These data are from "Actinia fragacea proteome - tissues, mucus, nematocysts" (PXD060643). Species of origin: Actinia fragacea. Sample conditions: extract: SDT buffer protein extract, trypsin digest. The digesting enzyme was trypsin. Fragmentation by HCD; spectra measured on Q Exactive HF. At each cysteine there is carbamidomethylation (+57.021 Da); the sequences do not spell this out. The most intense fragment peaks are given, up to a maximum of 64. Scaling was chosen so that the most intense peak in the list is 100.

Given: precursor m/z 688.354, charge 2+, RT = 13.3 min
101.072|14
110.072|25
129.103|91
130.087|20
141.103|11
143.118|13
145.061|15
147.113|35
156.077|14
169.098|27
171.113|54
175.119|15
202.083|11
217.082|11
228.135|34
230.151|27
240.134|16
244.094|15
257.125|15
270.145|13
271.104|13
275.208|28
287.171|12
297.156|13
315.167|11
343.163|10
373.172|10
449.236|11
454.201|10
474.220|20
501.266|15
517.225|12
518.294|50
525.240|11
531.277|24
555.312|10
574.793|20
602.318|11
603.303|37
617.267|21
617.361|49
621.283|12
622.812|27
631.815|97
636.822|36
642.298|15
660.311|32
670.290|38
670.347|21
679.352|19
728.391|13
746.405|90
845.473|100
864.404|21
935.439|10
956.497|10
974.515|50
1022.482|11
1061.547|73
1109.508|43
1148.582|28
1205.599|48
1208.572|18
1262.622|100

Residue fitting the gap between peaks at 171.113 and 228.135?
That is a gap of 57.022, so it matches glycine (G) (residue mass 57.021).

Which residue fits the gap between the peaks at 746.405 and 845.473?
Spacing 99.068 -> valine (V), residue mass 99.068.

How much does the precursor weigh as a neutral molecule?
1374.693 Da. Working: subtract the proton mass 1.00728 from the m/z, then multiply by 2.

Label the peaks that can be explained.
y1 +K 147.113 | y2 +K 275.208 | y4 +NE 518.294 | y5 +V 617.361 | y6 +E 746.405 | y7 +V 845.473 | y8 +E 974.515 | y9 +S 1061.547 | y9 2+ 531.277 | y10 +S 1148.582 | y10 2+ 574.793 | y11 +G 1205.599 | y11 2+ 603.303 | y12 +G 1262.622 | y12 2+ 631.815 | b2 +IG 171.113 | b3 +G 228.135 | b4 +S 315.167 | y1-H2O 129.103 | y1-NH3 130.087 | y4-NH3 501.266 | y6-H2O 728.391 | y8-H2O 956.497 | y12-H2O 2+ 622.812 | b4-H2O 297.156 | a2 143.118 | a4 287.171 | parent-H2O 2+ 679.352 | internal GS 145.061 | internal GGS 202.083 | internal SE 217.082 | internal NE 244.094 | internal EVN 343.163

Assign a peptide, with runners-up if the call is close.
IGGSSEVEVNEKK (confidence 90%)

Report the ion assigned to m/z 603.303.
m/z 603.303: y11 2+, the last 11 residues (GSSEVEVNEKK), charge 2+.